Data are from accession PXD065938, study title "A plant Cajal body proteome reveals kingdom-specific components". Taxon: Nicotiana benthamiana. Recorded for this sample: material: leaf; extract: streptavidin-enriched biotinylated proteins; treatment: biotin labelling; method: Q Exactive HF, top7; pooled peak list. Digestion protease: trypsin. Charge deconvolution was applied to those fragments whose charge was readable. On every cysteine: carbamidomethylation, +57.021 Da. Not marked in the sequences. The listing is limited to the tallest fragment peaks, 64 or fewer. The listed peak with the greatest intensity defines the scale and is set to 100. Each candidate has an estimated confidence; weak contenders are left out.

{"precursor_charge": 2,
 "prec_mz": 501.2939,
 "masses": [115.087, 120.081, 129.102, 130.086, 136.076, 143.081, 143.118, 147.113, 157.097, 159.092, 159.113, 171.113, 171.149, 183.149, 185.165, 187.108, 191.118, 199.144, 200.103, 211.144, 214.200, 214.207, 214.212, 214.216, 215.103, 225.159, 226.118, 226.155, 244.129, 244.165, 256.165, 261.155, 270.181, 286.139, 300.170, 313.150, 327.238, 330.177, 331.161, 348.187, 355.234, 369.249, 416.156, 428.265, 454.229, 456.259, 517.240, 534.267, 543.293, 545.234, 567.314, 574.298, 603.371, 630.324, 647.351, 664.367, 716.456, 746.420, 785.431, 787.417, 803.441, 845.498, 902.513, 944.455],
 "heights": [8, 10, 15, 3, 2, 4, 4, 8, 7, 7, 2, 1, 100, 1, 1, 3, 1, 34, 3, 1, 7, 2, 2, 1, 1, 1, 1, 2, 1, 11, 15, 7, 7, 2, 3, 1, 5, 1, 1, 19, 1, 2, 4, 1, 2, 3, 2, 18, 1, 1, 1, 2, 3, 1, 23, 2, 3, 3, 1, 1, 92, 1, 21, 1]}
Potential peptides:
1) VVGVLWSNK: confident, 99%
PTMs: none | Theoretical neutral mass: 1000.5706 Da | Precursor error: +2.7 ppm | Intensity explained: 81% | Observed mass: 1000.573 Da | Order not fixed by the main ion series: none
Marked peaks: {"129.102": "y1-H2O", "130.086": "y1-NH3", "147.113": "y1", "157.097": "int. VG", "159.092": "imm. W", "171.149": "a2", "199.144": "b2", "244.129": "y2-NH3", "256.165": "b3", "261.155": "y2", "270.181": "int. GVL", "300.170": "int. LW", "327.238": "a4", "330.177": "y3-H2O", "331.161": "y3-NH3", "348.187": "y3", "355.234": "b4", "369.249": "int. VGVL", "456.259": "int. GVLW", "517.240": "y4-NH3", "534.267": "y4", "630.324": "y5-NH3", "647.351": "y5", "746.420": "y6", "785.431": "y7-H2O", "803.441": "y7", "902.513": "y8"}